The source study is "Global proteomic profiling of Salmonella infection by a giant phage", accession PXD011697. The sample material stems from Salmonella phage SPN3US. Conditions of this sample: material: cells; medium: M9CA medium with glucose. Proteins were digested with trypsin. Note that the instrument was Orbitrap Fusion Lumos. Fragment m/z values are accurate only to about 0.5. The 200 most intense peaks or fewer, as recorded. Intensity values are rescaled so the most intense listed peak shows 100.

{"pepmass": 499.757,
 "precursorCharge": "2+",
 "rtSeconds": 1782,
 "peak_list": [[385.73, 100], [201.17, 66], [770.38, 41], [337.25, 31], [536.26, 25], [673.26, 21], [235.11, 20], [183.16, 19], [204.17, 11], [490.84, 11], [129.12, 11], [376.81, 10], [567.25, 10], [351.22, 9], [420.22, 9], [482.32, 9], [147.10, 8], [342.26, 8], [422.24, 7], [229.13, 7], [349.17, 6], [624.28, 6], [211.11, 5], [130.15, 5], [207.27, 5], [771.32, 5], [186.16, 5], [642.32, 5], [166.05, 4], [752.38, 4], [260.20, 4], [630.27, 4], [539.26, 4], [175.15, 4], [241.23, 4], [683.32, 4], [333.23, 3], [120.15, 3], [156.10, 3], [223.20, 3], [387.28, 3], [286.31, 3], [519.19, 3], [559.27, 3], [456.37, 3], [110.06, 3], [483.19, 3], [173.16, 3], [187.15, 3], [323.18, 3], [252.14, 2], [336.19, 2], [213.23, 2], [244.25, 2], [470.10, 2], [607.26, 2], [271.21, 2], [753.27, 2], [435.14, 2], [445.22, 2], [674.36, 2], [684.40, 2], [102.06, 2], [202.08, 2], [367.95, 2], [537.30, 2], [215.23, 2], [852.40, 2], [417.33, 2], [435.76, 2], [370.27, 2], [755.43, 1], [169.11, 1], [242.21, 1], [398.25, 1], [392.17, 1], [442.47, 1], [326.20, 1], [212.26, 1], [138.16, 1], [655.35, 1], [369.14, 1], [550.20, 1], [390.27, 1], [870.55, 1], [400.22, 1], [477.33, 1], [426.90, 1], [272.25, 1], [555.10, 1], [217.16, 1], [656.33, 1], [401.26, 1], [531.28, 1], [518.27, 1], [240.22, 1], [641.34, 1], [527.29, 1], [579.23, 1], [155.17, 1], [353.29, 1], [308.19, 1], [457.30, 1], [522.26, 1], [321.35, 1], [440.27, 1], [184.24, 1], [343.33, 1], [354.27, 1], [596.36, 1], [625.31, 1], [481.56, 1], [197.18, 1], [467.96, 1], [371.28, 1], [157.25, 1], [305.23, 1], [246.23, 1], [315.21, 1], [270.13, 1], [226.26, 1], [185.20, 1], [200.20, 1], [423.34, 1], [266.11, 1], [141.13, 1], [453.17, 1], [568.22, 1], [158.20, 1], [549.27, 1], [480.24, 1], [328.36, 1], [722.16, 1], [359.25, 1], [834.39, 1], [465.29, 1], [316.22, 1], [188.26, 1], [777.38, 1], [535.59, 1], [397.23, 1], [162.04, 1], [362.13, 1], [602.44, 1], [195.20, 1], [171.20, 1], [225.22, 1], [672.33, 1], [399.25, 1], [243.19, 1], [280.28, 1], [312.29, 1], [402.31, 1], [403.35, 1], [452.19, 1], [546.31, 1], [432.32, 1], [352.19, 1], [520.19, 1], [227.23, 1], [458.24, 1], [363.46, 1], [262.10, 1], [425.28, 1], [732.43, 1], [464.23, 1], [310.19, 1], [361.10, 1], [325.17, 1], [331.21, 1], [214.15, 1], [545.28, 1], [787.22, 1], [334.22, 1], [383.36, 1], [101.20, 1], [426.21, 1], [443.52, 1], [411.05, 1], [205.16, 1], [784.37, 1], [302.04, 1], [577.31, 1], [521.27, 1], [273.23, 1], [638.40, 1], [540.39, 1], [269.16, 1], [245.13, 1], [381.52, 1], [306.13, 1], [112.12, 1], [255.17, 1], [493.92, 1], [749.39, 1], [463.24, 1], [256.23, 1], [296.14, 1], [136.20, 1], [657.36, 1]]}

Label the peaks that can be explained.
y1 +K 147.10, y2 +G 204.17, y3 +F 351.22, y4 +A 422.24, y5 +N 536.26, y6 +H 673.26, y6^2+ 337.25, y7 +P 770.38, y7^2+ 385.73, b2 +EV 229.13, y1-H2O 129.12, y2-H2O 186.16, y3-H2O 333.23, y7-H2O 752.38, b2-H2O 211.11, b4-H2O 445.22, b5-H2O 559.27, b6-H2O 630.27, a2 201.17, precursor-H2O^2+ 490.84, immonium H 110.06, immonium F 120.15, y3 13C 352.19, y4 13C 423.34, y5 13C 537.30, y6 13C 674.36, y7 13C 771.32

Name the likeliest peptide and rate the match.
1) EVPHNAFGK [almost certain, 99%]

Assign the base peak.
m/z 385.73 represents y7^2+, namely the last 7 residues (PHNAFGK), charge 2+.

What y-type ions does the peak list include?
y1, y2, y3, y4, y5, y6 and y7.

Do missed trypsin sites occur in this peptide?
No.